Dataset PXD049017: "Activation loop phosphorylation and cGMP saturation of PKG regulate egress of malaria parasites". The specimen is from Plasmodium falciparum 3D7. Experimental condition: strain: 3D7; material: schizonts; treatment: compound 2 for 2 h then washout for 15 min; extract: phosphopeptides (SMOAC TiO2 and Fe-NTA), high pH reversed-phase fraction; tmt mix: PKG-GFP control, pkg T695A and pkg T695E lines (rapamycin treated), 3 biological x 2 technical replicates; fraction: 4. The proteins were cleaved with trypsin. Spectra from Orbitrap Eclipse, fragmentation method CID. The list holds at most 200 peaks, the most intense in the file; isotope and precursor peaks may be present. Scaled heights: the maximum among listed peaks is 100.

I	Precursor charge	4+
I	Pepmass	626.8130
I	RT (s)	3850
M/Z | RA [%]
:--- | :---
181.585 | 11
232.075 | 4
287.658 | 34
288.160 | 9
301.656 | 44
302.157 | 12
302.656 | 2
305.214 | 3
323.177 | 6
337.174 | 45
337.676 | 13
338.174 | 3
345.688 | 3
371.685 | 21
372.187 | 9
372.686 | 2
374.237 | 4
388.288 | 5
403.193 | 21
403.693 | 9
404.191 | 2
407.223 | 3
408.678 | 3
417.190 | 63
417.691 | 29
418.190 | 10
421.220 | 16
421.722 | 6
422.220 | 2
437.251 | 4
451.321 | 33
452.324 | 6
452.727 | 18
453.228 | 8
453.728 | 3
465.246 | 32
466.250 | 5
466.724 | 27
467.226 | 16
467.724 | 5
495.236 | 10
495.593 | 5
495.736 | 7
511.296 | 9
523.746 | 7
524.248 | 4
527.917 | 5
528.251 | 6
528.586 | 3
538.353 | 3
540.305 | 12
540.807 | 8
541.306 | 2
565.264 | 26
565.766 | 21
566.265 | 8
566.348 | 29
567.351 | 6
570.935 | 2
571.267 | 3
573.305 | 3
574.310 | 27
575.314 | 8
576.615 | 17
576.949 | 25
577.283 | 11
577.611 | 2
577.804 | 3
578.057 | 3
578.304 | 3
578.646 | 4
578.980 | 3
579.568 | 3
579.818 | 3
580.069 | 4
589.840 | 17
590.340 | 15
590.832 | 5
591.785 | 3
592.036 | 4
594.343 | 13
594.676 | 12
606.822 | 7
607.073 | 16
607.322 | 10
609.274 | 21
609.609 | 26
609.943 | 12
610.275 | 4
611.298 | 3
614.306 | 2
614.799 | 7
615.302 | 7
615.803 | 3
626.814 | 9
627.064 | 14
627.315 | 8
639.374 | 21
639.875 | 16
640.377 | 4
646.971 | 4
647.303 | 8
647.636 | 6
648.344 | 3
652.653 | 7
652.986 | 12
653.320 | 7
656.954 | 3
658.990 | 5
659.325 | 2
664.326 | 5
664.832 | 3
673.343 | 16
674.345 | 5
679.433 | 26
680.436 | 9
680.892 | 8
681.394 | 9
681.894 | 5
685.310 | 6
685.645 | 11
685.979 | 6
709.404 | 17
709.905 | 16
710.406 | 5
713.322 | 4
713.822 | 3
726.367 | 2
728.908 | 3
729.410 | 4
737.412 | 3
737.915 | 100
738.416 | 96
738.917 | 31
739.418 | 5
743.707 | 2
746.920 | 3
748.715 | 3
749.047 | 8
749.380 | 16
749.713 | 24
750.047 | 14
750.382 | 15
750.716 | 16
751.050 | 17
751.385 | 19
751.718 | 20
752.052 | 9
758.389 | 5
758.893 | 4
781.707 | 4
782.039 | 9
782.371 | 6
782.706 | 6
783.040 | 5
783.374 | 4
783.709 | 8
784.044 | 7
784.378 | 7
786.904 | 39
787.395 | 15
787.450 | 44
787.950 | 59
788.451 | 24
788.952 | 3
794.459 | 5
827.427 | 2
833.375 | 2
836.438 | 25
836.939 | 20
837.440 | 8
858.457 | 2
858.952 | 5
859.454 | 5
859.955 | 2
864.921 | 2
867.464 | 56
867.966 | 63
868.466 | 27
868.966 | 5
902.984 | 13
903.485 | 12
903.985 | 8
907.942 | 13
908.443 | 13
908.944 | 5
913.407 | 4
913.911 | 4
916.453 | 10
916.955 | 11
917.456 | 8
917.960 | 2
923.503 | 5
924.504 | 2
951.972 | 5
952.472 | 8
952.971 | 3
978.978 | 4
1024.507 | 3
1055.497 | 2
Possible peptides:
1. (+304.21)-C(+57.02)HAC(+57.02)VGGT(+79.97)VVREDIDK(+304.21) - 99%
Calculated monoisotopic mass: 2503.2210 Da | Precursor error: +0.8 ppm | Intensity explained: 71% | Bond coverage: 15 of 15 | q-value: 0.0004 | Protein: RNA helicase (PF3D7_1468700, Q8IKF0) | Residues: 122-137 | Order not fixed by the main ion series: none
Peak identities:
m/z 232.075: int AC(+57.02)
m/z 301.656: b2^2
m/z 302.157: b2^2 13C
m/z 302.656: b2^2 13C2
m/z 305.214: whole tag
m/z 337.174: b3^2
m/z 337.676: b3^2 13C
m/z 338.174: b3^2 13C2
m/z 417.190: b4^2
m/z 417.691: b4^2 13C
m/z 418.190: b4^2 13C2
m/z 437.251: a1
m/z 451.321: y1
m/z 452.324: y1 13C
m/z 465.246: b1
m/z 466.250: b1 13C
m/z 466.724: b5^2
m/z 467.226: b5^2 13C
m/z 467.724: b5^2 13C2
m/z 495.236: b6^2
m/z 495.736: b6^2 13C
m/z 523.746: b7^2
m/z 524.248: b7^2 13C
m/z 527.917: b11^3
m/z 528.251: b11^3 13C
m/z 528.586: b11^3 13C2
m/z 540.305: y6^2
m/z 540.807: y6^2 13C
m/z 541.306: y6^2 13C2
m/z 565.264: b8-98^2
m/z 565.766: b8-98^2 13C
m/z 566.265: b8-98^2 13C2
m/z 566.348: y2
m/z 567.351: y2 13C
m/z 570.935: b12^3
m/z 571.267: b12^3 13C
m/z 574.310: a2
m/z 575.314: a2 13C
m/z 589.840: y7^2
m/z 590.340: y7^2 13C
m/z 609.274: b13^3
m/z 609.609: b13^3 13C
m/z 609.943: b13^3 13C2
m/z 610.275: b13^3 13C3
m/z 611.298: y13^3
m/z 614.799: b9-98^2
m/z 615.302: b9-98^2 13C
m/z 615.803: b9-98^2 13C2
m/z 626.814: p^4
m/z 627.064: p^4 13C
m/z 627.315: p^4 13C2
m/z 639.374: y8^2
m/z 639.875: y8^2 13C
m/z 640.377: y8^2 13C2
m/z 646.971: b14^3
m/z 647.303: b14^3 13C
m/z 647.636: b14^3 13C2
m/z 673.343: b3
m/z 674.345: b3 13C
m/z 679.433: y3
m/z 680.436: y3 13C
m/z 680.892: y9-98^2
m/z 681.394: y9-98^2 13C
m/z 681.894: y9-98^2 13C2
m/z 685.310: b15^3
m/z 685.645: b15^3 13C
m/z 685.979: b15^3 13C2
m/z 709.404: y10-98^2
m/z 709.905: y10-98^2 13C
m/z 710.406: y10-98^2 13C2
m/z 713.322: b10^2
m/z 713.822: b10^2 13C
m/z 737.915: y11-98^2
m/z 738.416: y11-98^2 13C
m/z 738.917: y11-98^2 13C2
m/z 739.418: y11-98^2 13C3
m/z 749.380: y10-18^2
m/z 758.389: y10^2
m/z 758.893: y10^2 13C
m/z 786.904: y11^2
m/z 787.450: y12-98^2
m/z 787.950: y12-98^2 13C
m/z 788.451: y12-98^2 13C2
m/z 788.952: y12-98^2 13C3
m/z 794.459: y4
m/z 827.427: y12-18^2
m/z 833.375: b4
m/z 836.438: y12^2
m/z 836.939: y12^2 13C
m/z 837.440: y12^2 13C2
m/z 867.464: y13-98^2
m/z 867.966: y13-98^2 13C
m/z 868.466: y13-98^2 13C2
m/z 868.966: y13-98^2 13C3
m/z 902.984: y14-98^2
m/z 903.485: y14-98^2 13C
m/z 903.985: y14-98^2 13C2
m/z 907.942: y13-17^2
m/z 908.443: y13-17^2 13C
m/z 908.944: y13-17^2 13C2
m/z 913.407: b13^2
m/z 913.911: b13^2 13C
m/z 916.453: y13^2
m/z 916.955: y13^2 13C
m/z 917.456: y13^2 13C2
m/z 917.960: y13^2 13C3
m/z 923.503: y5
m/z 924.504: y5 13C
m/z 951.972: y14^2
m/z 952.472: y14^2 13C
m/z 952.971: y14^2 13C2